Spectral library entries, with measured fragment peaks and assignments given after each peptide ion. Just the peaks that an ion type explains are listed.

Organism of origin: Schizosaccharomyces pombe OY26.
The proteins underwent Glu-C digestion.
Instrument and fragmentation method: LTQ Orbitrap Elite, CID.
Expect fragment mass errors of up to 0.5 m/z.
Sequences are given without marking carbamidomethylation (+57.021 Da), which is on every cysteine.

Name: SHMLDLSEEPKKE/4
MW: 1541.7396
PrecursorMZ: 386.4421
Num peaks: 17
225.1 3 b2+
251.1 11 y4++
292.6 10 b5++
320.6 19 y8+++
349.4 14 b6++
356.1 11 b3+
357.2 3 b3+ M+1
423.9 100 y7++
469.2 7 b4+
470.3 2 b4+ M+1
471.5 11 y8-H2O++
480.4 45 y8++
501.3 2 y4+
528.9 11 y9-H2O++
538.0 13 y9++
584.2 15 b5+
585.4 7 b5+ M+1
Reliability: high